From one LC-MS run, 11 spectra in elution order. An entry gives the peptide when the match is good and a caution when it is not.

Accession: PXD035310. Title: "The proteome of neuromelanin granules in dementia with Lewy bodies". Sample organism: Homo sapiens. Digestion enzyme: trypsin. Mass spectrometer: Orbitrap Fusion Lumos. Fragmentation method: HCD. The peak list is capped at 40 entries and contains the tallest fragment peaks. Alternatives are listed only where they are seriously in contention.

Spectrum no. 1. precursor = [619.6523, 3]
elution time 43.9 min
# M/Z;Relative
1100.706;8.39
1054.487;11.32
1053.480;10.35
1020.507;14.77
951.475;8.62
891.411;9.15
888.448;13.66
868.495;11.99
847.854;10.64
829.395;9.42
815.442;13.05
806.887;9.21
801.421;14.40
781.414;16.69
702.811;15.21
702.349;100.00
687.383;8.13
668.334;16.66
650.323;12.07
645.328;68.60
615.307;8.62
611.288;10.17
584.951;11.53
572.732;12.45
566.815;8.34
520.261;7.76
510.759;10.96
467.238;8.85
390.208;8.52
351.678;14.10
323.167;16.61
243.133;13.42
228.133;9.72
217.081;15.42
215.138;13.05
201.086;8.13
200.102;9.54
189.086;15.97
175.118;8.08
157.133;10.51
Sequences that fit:
#1 (cam)-IGPQQSISTSVGPSASQR (moderate, 70%)
Measured neutral mass: 1855.935 Da
Interpreted peaks:
- y1, 175.118
- int(ST), 189.086
- b2, 228.133
- y6++, 323.167
- y7++, 351.678
- y3, 390.208
- y6, 645.328
- b6-H2O, 650.323
- b6, 668.334
- y7, 702.349
- b7, 781.414
- y8, 801.421
- y16-NH3++, 806.887
- y9, 888.448

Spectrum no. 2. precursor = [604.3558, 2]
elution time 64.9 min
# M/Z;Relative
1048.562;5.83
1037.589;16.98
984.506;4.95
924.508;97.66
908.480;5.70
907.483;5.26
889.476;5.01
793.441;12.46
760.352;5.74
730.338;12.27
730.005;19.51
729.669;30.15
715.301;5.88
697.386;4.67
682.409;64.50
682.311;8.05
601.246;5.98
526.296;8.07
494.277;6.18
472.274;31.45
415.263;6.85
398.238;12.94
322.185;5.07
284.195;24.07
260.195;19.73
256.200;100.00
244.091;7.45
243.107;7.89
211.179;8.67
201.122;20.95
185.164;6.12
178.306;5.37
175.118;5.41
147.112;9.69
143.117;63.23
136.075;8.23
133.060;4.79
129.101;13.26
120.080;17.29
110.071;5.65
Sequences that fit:
#1 (cam)-LINQPLPDLK (strong, 85%)
Modifications: carbamidomethylation on the N-terminus
Elemental formula: C55H94N14O16
Mass error: -0.1 ppm
Explained intensity: 70%
Protein: Microtubule-associated protein 2 (MAP2, P11137)
Measured neutral mass: 1206.697 Da
Residues whose order the peaks leave open: P5-L6, P7-D8
Interpreted peaks:
- y1-H2O, 129.101
- a1, 143.117
- y1, 147.112
- int(NQ), 243.107
- a2, 256.200
- y2, 260.195
- b2, 284.195
- b3, 398.238
- y4, 472.274
- b4, 526.296
- y6, 682.409
- y7-NH3, 793.441
- y8-NH3, 907.483
- y8-NH3 iso1, 908.480
- y8, 924.508
- y9, 1037.589

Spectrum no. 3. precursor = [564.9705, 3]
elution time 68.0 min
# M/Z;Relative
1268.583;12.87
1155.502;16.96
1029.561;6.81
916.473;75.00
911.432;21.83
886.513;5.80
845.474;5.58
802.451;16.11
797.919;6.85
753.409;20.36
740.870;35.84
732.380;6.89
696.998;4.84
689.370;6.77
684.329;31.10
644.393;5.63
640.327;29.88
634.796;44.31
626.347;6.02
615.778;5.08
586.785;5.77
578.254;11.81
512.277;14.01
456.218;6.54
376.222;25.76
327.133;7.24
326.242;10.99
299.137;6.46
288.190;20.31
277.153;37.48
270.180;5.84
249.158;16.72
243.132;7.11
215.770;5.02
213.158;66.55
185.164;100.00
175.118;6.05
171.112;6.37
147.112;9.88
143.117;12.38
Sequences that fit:
#1 VLLVIDEPH(cam)TDWAK (very weak, 30%)
#2 VLLVIDEPHTD(cam)WAK (very weak, 10%)
Measured neutral mass: 1691.890 Da
Interpreted peaks (best match):
- y1, 147.112
- a2, 185.164
- b2, 213.158
- b3, 326.242
- y7++, 456.218
- y9++, 578.254
- y10++, 634.796
- y11++, 684.329
- y12++, 740.870
- y7, 911.432
- y9, 1155.502
- y10, 1268.583

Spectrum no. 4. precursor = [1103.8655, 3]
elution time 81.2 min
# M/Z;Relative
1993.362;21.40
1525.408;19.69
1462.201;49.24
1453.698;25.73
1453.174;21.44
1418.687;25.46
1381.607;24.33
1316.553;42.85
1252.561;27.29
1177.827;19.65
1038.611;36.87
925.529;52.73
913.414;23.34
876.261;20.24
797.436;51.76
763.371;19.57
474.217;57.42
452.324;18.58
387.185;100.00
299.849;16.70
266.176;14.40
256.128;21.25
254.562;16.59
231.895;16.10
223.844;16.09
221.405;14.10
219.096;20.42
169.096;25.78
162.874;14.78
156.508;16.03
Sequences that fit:
#1 ISENYSDKSDIENADESSSSILKPLISPAAE (strong, 90%)
Modifications: none
Elemental formula: C140H225N35O57
Mass error: -1.1 ppm
Explained intensity: 60%
Protein: Electrogenic sodium bicarbonate cotransporter 1 (SLC4A4, Q9Y6R1)
Measured neutral mass: 3308.575 Da
Peptide ends: one end was not made by the enzyme
Residues whose order the peaks leave open: I1-I11, N13-I21, P24-I26, P28-A29, A30-E31
Interpreted peaks:
- int(PA), 169.096
- y2, 219.096
- int(SPA), 256.128
- y4, 387.185
- int(ILKP), 452.324
- y5, 474.217
- y8, 797.436
- y9, 925.529
- y10, 1038.611
- b11, 1252.561
- b12, 1381.607
- b26++, 1418.687
- b27++, 1462.201

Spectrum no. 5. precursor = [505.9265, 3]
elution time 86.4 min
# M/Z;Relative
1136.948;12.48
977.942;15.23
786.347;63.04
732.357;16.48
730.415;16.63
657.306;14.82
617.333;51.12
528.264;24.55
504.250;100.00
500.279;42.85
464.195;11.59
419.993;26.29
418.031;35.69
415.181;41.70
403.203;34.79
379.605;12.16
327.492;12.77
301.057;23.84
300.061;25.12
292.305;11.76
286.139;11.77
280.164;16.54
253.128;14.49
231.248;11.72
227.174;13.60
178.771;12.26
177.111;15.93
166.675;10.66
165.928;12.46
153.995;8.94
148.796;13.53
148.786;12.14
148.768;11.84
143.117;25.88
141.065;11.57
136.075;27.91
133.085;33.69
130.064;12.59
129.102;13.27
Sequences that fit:
#1 (cam)-LDELEELLTNNR (moderate, 75%)
Measured neutral mass: 1514.758 Da
Interpreted peaks:
- a1, 143.117
- int(LL), 227.174
- b2, 286.139
- y3, 403.203
- b3, 415.181
- y4, 504.250
- b4, 528.264
- y5, 617.333
- b5, 657.306
- y6, 730.415
- b6, 786.347

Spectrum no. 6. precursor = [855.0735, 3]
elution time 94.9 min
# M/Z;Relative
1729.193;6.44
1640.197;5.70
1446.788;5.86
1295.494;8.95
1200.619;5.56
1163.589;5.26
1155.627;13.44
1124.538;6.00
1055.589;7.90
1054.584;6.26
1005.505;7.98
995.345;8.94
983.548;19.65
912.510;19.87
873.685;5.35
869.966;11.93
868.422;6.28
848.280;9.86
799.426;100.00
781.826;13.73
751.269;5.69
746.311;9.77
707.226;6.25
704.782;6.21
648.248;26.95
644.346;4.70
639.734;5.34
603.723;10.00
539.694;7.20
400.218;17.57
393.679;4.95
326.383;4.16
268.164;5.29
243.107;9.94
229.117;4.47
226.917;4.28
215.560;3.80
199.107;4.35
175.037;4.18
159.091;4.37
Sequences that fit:
#1 (cam)-ANC(cam)SDNEFTQALTAAIPPESLTR (very weak, 30%)
Measured neutral mass: 2562.199 Da
Interpreted peaks:
- b2, 243.107
- y7++, 400.218
- y7, 799.426
- b7, 848.280
- y8, 912.510
- y9, 983.548
- b8, 995.345
- y10, 1054.584
- y10 iso1, 1055.589
- y11, 1155.627
- b11, 1295.494

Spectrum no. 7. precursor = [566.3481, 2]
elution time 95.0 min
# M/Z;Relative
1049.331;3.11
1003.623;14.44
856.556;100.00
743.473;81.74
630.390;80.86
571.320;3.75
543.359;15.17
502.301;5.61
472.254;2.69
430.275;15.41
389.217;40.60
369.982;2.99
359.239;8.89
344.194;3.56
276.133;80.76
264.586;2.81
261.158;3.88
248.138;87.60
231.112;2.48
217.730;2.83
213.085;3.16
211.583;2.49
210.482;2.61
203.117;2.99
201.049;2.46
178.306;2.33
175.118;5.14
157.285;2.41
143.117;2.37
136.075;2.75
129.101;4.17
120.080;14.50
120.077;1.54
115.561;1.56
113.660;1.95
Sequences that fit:
#1 (cam)-AFLLSLAALR (strong, 85%)
Modifications: carbamidomethylation on the N-terminus
Elemental formula: C53H90N14O13
Mass error: +0.4 ppm
Explained intensity: 91%
Protein: 5'-3' exonuclease PLD3 (PLD3, Q8IV08)
Measured neutral mass: 1130.682 Da
Residues whose order the peaks leave open: A8-L9
Interpreted peaks:
- immonium F, 120.080
- y1, 175.118
- a2, 248.138
- int(FL), 261.158
- b2, 276.133
- y3, 359.239
- b3, 389.217
- y4, 430.275
- b4, 502.301
- y5, 543.359
- b5-H2O, 571.320
- y6, 630.390
- y7, 743.473
- y8, 856.556
- y9, 1003.623

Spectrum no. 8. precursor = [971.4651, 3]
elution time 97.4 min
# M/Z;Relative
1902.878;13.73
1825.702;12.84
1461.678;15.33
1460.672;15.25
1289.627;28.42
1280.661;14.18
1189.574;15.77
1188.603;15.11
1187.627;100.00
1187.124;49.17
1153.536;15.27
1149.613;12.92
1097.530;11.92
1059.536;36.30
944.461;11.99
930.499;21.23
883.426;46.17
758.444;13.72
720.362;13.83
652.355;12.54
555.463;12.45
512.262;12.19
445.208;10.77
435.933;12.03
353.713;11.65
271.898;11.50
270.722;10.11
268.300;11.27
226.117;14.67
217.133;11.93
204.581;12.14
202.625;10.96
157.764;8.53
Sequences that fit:
#1 HVGPETVYPFDFAYTEEN(deam)GSVLQVGR (strong, 85%)
Modifications: deamidation on N18
Elemental formula: C132H190N32O43
Mass error: +2.4 ppm
Explained intensity: 30%
Protein: N-sulphoglucosamine sulphohydrolase (SGSH, P51688)
Measured neutral mass: 2911.373 Da
Residues whose order the peaks leave open: H1-V7, P9-A13, T15-E16, N18-G19, S20-R26
Interpreted peaks:
- b7, 720.362
- y7, 758.444
- b8, 883.426
- y9, 930.499
- y10, 1059.536
- y12, 1289.627
- b13, 1460.672
- b13 iso1, 1461.678

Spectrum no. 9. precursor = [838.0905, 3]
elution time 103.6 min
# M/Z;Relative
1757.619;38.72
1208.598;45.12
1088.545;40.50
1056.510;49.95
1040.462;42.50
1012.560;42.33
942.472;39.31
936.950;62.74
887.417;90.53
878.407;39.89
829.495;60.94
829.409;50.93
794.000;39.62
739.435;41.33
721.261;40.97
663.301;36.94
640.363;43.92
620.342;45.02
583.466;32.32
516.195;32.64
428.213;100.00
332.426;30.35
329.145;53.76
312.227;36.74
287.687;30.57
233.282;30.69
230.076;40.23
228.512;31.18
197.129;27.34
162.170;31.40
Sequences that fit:
#1 (cam)-GDVVLVVPSDSEADQDAGWLVGVK (very weak, 35%)
Measured neutral mass: 2511.250 Da
Interpreted peaks:
- int(VP), 197.129
- b2, 230.076
- int(VVL), 312.227
- b3, 329.145
- b4, 428.213
- int(PSDSE), 516.195
- b6, 640.363
- b7, 739.435
- y8, 829.495
- y17-H2O++, 878.407
- y17++, 887.417
- y18++, 936.950

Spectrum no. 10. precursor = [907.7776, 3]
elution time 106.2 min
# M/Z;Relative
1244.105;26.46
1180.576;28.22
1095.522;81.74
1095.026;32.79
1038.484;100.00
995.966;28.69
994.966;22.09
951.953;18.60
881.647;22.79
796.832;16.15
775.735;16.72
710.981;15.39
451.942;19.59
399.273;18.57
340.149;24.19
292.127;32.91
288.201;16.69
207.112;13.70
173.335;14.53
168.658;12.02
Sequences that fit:
#1 AYGAGLLSSYGELLH(cam)C(cam)LSEEPEIR (very weak, 20%)
#2 AYGAGLLSSYGE(cam)LLHC(cam)LSEEPEIR (very weak, 5%)
#3 AYGAGLLSSYGELLHC(cam)LSE(cam)EPEIR (very weak, 5%)
#4 AYGAGLLSSYGELLHC(cam)LSEE(cam)PEIR (very weak, 5%)
Measured neutral mass: 2720.311 Da
Interpreted peaks (best match):
- a2, 207.112
- y2, 288.201
- b3, 292.127
- y16++, 994.966
- y17++, 1038.484
- y18++, 1095.026
- y18++ iso1, 1095.522
- y22++, 1244.105

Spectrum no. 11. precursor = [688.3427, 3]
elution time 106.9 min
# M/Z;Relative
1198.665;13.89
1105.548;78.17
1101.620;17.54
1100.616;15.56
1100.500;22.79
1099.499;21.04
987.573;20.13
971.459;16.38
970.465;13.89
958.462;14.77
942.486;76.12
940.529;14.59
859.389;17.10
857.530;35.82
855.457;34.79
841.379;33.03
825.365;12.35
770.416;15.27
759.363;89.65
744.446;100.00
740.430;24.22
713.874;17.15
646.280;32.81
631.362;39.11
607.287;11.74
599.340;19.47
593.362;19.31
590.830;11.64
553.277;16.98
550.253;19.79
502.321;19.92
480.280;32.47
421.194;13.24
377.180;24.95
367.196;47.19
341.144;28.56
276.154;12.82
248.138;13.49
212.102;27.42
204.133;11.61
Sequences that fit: no reliable match
Measured neutral mass: 2062.006 Da